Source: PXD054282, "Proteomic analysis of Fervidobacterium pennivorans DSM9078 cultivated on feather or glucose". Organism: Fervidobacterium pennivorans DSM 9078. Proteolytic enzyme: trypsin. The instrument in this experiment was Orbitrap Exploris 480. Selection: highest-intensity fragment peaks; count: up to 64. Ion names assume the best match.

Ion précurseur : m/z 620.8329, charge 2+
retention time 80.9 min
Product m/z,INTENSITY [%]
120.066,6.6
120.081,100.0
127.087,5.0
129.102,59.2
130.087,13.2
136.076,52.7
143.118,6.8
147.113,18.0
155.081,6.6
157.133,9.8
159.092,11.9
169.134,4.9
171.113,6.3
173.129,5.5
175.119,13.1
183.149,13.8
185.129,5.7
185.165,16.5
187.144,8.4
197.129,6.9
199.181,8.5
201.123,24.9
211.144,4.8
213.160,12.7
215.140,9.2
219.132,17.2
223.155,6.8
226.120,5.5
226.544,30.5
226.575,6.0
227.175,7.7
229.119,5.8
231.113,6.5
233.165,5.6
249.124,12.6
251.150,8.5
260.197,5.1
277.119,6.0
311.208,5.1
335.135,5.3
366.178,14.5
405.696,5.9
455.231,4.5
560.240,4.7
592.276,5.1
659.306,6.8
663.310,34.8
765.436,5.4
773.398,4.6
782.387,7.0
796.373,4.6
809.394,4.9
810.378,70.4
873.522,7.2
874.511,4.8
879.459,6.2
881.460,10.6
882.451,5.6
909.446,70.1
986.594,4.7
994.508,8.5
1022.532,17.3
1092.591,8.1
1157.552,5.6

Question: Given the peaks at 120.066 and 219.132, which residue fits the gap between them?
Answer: The peaks are 99.066 apart, matching valine (V) with residue mass 99.068.

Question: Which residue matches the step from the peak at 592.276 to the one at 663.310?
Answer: Delta = 71.034; match: alanine (A) (residue mass 71.037).

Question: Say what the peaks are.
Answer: 120.066 -> y1 +T, 219.132 -> y2 +V, 251.150 -> b2 +HI, 366.178 -> b3 +D, 592.276 -> b5 +PE, 663.310 -> b6 +A, 810.378 -> b7 +F, 405.696 -> b7 2+, 909.446 -> b8 +V, 455.231 -> b8 2+, 1022.532 -> b9 +I, 201.123 -> y2-H2O, 223.155 -> a2, 782.387 -> a7, 185.165 -> internal VI-CO, 213.160 -> internal VI, 229.119 -> internal ID, 120.081 -> imm. F

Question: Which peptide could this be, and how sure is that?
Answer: HIDPEAFVIVT (confidence 99%)

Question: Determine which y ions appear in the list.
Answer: y1 and y2.

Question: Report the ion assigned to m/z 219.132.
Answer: You are looking at y2 at m/z 219.132, which corresponds to the last 2 residues (VT), charge 1+.